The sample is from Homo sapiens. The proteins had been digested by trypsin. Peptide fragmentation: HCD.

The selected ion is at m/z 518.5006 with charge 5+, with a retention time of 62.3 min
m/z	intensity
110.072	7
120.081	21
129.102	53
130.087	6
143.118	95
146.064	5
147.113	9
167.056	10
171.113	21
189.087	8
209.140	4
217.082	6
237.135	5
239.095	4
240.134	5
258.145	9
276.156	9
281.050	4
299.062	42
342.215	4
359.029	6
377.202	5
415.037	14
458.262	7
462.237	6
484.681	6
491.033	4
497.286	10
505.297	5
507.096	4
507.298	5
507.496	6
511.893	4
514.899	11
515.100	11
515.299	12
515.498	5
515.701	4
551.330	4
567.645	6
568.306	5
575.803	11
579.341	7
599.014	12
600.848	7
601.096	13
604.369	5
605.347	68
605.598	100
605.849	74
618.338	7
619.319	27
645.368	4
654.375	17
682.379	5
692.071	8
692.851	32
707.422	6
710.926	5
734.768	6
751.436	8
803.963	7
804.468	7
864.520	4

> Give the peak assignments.
143.12 [a2], 129.10 [y1-H2O], 171.11 [b2], 120.08 [imm(F)], 654.38 [y16+++], 515.30 [precursor-NH3^5 M+1], 514.90 [precursor-H2O^5], 515.10 [precursor-NH3^5], 147.11 [y1], 276.16 [y2], 258.15 [b3], 751.44 [y6], 692.07 [y17+++], 458.26 [internal-LSEK], 804.47 [y13++ M+1], 803.96 [y13++], 462.24 [b12+++], 507.50 [y21^5 M+2], 130.09 [y1-NH3], 734.77 [y18+++], 507.30 [y21^5 M+1], 515.50 [precursor-NH3^5 M+2], 240.13 [b3-H2O], 377.20 [y3], 505.30 [y4], 710.93 [y12++], 604.37 [y5], 864.52 [y7], 515.70 [precursor-NH3^5 M+3], 507.10 [y21^5]

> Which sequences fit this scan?
GLSEKLPEKWESVKLLFVKTEK
Estimated confidence: 0.99